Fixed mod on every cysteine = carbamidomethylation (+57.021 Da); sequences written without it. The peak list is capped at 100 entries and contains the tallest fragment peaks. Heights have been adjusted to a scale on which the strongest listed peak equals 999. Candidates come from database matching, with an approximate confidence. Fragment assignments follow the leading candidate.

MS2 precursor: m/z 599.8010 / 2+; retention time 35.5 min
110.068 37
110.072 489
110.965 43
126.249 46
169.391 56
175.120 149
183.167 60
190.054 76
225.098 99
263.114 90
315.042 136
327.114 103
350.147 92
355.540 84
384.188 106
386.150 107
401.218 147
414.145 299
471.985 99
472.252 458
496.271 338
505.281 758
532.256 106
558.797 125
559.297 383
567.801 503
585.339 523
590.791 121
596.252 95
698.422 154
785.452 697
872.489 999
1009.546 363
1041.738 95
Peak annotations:
| m/z | ion |
|---|---|
| 175.12 | y1 |
| 401.22 | y3 |
| 472.25 | y4 |
| 585.34 | y5 |
| 698.42 | y6 |
| 785.45 | y7 |
| 872.49 | y8 |
| 1009.55 | y9 |
| 505.28 | y9++ |
| 190.05 | b1 |
| 327.11 | b2 |
| 414.15 | b3 |
| 384.19 | y3-NH3 |
| 496.27 | y9-H2O++ |
| 263.11 | b2-CH4SO |
| 350.15 | b3-CH4SO |
| 596.25 | b5-H2O |
| 386.15 | a3 |
| 567.80 | precursor-CH4SO++ |
| 590.79 | precursor-H2O++ |
| 225.10 | internal-HS |
| 110.07 | H immonium |
Best hit: (ac)-M(ox)HSSILAPER (confidence 0.99)
Monoisotopic mass: 1197.5812 Da | Precursor mass error: +5.2 ppm | Explained intensity: 84% | Cleavages seen: 8 of 9 | Neutral mass: 1197.587 Da | Order taken from the database: P8-E9

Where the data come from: Sample organism: Homo sapiens. Peptide fragmentation: HCD.